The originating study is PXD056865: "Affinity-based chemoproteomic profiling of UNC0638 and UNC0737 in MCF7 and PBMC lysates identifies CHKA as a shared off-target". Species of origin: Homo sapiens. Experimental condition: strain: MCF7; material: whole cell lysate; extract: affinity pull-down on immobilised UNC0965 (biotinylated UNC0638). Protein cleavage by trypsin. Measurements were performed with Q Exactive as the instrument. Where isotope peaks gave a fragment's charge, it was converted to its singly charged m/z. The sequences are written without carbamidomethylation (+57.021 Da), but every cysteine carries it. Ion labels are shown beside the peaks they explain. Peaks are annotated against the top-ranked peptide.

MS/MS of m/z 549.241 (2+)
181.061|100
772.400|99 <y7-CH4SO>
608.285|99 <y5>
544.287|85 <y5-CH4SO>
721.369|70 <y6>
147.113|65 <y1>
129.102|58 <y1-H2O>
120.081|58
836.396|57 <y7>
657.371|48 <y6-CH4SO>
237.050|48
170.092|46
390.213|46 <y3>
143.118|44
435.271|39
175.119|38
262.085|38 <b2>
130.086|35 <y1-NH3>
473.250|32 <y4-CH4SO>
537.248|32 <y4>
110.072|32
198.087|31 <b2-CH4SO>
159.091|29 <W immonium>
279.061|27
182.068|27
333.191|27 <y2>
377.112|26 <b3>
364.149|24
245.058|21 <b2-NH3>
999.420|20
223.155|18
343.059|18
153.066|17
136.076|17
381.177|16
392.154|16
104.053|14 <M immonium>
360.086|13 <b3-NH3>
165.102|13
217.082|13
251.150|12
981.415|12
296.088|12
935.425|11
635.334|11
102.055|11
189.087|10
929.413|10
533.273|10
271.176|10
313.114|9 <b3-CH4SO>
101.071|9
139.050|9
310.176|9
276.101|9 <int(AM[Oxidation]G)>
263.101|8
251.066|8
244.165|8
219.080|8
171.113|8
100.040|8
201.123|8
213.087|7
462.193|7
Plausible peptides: {"NM[Oxidation]DIAM[Oxidation]GWK": 0.99}
Modified residues: oxidation on M2 and oxidation on M6; Formula: C46H72N12O15S2; Calculated mass: 1096.4682 Da; Explained intensity: 53%; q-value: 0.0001; Protein match: tRNA methyltransferase 10 homolog C (TRMT10C, Q7L0Y3); Position in protein: 186-194; Observed mass: 1096.467 Da; Order not fixed by the main ion series: N1-M2